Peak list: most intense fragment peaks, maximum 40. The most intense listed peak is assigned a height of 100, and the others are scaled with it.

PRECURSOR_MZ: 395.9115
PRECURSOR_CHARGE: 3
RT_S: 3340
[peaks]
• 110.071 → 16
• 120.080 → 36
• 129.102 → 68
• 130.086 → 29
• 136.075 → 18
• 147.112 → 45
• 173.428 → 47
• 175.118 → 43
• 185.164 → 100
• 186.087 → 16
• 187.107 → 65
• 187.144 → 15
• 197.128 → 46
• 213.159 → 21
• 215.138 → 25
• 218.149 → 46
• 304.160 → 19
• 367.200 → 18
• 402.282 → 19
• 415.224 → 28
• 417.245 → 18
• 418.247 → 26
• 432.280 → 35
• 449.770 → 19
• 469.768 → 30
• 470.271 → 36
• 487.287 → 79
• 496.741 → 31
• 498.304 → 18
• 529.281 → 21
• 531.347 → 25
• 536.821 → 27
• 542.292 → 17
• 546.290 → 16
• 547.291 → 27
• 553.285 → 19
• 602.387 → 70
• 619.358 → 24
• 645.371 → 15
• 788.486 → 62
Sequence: IVGQK[Carboxymethyl]AVTIAK, 0.75
Marked peaks:
a2: 185.164
y9++: 487.287
y6: 602.387
y1-H2O: 129.102
y7: 788.486
y2: 218.149
TI-H2O internal: 197.128
y1: 147.112
y4: 432.280
y1-NH3: 130.086
y10++: 536.821
y5: 531.347
TI internal: 215.138
b2: 213.159
y8-H2O++: 449.770
GQ internal: 186.087
TI-CO internal: 187.144

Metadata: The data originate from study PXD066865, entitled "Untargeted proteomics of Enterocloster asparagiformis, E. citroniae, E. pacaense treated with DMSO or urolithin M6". Conditions of this sample: material: cell lysate; treatment: vehicle (DMSO); time: 4 h. Proteins were proteolysed with trypsin. Analysis was carried out on Orbitrap Fusion.